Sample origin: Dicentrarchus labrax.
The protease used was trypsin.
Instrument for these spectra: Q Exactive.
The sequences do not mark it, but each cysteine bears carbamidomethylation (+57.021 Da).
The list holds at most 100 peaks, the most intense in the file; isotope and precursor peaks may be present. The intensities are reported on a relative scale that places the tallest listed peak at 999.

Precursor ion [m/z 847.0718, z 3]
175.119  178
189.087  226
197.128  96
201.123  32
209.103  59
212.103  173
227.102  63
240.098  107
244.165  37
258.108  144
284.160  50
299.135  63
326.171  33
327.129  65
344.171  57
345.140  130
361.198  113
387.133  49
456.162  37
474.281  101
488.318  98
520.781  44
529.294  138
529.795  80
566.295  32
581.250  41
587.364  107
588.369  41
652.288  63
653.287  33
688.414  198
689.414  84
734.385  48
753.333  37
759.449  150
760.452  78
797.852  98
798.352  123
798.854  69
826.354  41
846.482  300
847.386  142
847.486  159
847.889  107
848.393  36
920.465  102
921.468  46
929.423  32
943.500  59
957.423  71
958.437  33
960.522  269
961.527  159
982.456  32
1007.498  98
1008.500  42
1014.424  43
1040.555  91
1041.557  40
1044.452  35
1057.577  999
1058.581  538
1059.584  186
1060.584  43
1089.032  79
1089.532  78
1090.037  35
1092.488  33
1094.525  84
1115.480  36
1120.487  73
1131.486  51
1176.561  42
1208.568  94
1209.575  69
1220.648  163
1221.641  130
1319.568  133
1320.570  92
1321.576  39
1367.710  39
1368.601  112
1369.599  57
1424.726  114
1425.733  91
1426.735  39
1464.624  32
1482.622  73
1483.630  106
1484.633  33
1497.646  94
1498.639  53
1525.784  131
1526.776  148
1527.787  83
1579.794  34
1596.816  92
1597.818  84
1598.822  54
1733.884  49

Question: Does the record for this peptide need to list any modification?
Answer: No.

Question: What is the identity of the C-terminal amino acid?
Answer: It is arginine (R).

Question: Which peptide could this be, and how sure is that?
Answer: TSSSPVSCHATGFYPNSATLIWR (prob. 99%)

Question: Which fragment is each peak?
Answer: y1 175.119 | y2 361.198 | y3 474.281 | y4 587.364 | y5 688.414 | y6 759.449 | y8 960.522 | y9 1057.577 | y9²⁺ 529.294 | y10 1220.648 | y11 1367.710 | y12 1424.726 | y13 1525.784 | y14 1596.816 | y15 1733.884 | y19²⁺ 1089.032 | b2 189.087 | b10 1014.424 | b11 1115.480 | b13 1319.568 | b14 1482.622 | y2-NH3 344.171 | y8-NH3 943.500 | y9-NH3 1040.555 | y9-NH3²⁺ 520.781 | y14-NH3 1579.794 | y17-NH3²⁺ 982.456 | b3-H2O 258.108 | b4-H2O 345.140 | b14-H2O 1464.624 | int HA 209.103 | int PN 212.103 | int SPV 284.160 | int PNS 299.135 | int SCHA 456.162 | int PVSCH 581.250 | int PVSCHA 652.288 | y9²⁺ isotope 529.795 | y4 isotope 588.369 | int PVSCHA isotope 653.287 | y5 isotope 689.414 | y6 isotope 760.452 | y8 isotope 961.527 | y9-NH3 isotope 1041.557 | y9 isotope 1058.581 | y9 2nd isotope 1059.584 | y9 3rd isotope 1060.584 | y19²⁺ isotope 1089.532 | y19²⁺ 2nd isotope 1090.037 | y10 isotope 1221.641 | b13 isotope 1320.570 | b13 2nd isotope 1321.576 | y12 isotope 1425.733 | y12 2nd isotope 1426.735 | b14 isotope 1483.630 | b14 2nd isotope 1484.633 | y13 isotope 1526.776 | y13 2nd isotope 1527.787 | y14 isotope 1597.818 | y14 2nd isotope 1598.822
Likely interfering peptide: VPECNSSWMDTVIR [z=2] - b2 197.128 | b3 326.171 | y4 488.318 | y6 734.385 | y7 920.465 | y8 1007.498 | y9 1094.525 | y10 1208.568 | y11 1368.601 | y12 1497.646